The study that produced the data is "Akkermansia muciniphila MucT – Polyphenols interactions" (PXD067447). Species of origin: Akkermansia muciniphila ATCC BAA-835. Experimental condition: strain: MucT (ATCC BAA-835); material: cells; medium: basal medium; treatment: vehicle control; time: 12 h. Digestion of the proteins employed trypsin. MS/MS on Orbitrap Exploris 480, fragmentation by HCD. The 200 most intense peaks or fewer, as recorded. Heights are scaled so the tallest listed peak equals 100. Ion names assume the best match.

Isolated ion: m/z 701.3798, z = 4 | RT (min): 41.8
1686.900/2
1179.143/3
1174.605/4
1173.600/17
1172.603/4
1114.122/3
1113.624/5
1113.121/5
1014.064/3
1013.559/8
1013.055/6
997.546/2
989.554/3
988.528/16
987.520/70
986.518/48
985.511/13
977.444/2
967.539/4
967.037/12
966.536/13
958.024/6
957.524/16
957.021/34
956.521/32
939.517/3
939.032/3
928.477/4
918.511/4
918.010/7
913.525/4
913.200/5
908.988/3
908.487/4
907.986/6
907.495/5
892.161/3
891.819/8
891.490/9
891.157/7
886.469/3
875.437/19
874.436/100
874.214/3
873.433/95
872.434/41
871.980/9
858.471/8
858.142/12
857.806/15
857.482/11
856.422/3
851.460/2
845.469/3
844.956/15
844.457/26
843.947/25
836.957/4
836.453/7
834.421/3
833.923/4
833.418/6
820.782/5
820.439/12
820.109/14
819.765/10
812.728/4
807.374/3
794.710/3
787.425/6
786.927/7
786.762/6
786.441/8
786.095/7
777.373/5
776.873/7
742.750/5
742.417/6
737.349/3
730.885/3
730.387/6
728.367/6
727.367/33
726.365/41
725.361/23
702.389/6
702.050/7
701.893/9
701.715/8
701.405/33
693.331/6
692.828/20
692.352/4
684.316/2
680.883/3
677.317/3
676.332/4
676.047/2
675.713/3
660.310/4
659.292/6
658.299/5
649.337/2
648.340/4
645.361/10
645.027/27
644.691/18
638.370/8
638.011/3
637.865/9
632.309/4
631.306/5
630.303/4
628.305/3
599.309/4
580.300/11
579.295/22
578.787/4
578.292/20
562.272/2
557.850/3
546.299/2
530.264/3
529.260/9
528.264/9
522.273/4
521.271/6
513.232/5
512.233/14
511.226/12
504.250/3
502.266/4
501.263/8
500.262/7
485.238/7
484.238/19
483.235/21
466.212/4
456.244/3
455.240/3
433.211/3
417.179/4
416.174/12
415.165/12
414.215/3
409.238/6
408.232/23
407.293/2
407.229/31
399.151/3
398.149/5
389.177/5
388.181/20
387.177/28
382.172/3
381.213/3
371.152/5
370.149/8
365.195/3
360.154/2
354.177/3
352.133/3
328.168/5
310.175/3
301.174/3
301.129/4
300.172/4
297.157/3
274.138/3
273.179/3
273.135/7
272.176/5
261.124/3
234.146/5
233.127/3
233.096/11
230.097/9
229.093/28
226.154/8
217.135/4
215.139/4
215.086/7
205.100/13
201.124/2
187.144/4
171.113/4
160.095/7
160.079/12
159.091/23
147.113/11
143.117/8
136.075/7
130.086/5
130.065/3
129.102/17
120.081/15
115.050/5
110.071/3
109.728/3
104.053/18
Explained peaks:
  147.113 y1
  234.146 y2
  381.213 y3
  637.865 y11++
  1686.900 y15
  843.947 y15++
  907.986 y16++
  956.521 y17++
  638.011 y17+++
  1013.055 y18++
  675.713 y18+++
  1113.121 y20++
  742.417 y20+++
  786.095 y21+++
  857.482 y23+++
  891.157 y24+++
  233.096 b2
  129.102 y1-H2O
  130.086 y1-NH3
  907.495 y8-NH3
  215.086 b2-H2O
  328.168 b3-H2O
  205.100 a2
  104.053 immonium M
  120.081 immonium F
  638.370 y11++ M+1
  676.047 y18+++ M+1
  742.750 y20+++ M+1
  891.490 y24+++ M+1
  891.819 y24+++ M+2
  892.161 y24+++ M+3
  908.487 y16++ M+1
  908.988 y16++ M+2
  957.021 y17++ M+1
  957.524 y17++ M+2
  958.024 y17++ M+3
  1013.559 y18++ M+1
  1014.064 y18++ M+2
  1113.624 y20++ M+1
  1114.122 y20++ M+2
Rank 1: MTLTMSLLPKPGEEPRPPVTVFFSK
ID confidence: 99%
Other possibilities: n/a
Modified residues: none | Elemental formula: C129H208N30O35S2 | Theoretical neutral mass: 2801.4860 Da | Intensity explained: 18% | Bonds covered: 12 of 24 | From protein: DUF4340 domain-containing protein (Amuc_0006, B2UL64) | Residues: 456-480 | Neutral mass: 2801.490 Da | Order taken from the database: L3-T4, S6-L7, P11-E14, P15-F22
Probably co-isolated: GGNWLFFGNPYK/2 at m/z 700.34, with b2 115.050, b3 229.093, y2 310.175, y3 407.229, y4 521.271, y5 578.292, y6 725.361, y7 872.434, y8 985.511